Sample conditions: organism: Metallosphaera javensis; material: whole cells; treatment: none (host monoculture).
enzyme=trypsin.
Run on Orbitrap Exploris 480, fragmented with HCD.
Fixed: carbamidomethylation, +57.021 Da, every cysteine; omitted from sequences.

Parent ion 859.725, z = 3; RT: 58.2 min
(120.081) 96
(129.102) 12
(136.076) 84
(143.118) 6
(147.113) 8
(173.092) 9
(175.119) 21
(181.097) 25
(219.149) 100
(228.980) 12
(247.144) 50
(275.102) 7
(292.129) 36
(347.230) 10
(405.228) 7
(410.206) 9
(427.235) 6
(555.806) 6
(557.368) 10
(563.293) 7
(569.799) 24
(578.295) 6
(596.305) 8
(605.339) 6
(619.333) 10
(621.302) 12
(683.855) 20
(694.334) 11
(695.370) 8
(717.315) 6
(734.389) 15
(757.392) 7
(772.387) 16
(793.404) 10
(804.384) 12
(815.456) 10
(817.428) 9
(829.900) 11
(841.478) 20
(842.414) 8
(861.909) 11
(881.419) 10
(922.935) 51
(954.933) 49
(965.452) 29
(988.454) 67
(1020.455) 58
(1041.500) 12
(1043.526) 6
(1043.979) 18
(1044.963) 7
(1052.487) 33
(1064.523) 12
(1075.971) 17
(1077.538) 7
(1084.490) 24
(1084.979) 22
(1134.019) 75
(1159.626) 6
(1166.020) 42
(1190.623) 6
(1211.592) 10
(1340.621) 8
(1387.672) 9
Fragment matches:
175.119 y1+
405.228 y3+
621.302 y5+
734.389 y6+
881.419 y7+
804.384 y13++
861.909 y14++
954.933 y16++
1020.455 y17++
1084.490 y18++
1166.020 y19++
247.144 b2+
410.206 b3+
817.428 y7-CH4SO+
1387.672 y12-CH4SO+
772.387 y13-CH4SO++
829.900 y14-CH4SO++
922.935 y16-CH4SO++
988.454 y17-CH4SO++
1052.487 y18-CH4SO++
1075.971 y18-NH3++
1134.019 y19-CH4SO++
219.149 a2+
292.129 int(YQ)
120.081 F immonium
136.076 Y immonium
Likeliest peptide: FVYQMGEDRPMENVM(ox)LSEVMR - 0.95
Molecular formula: C109H173N29O35S4
Backbone bonds with an ion: 11 of 20
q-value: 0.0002
Order not shown by the fragments: F1-V2, G6-E7, R9-V14, S17-E18, V19-M20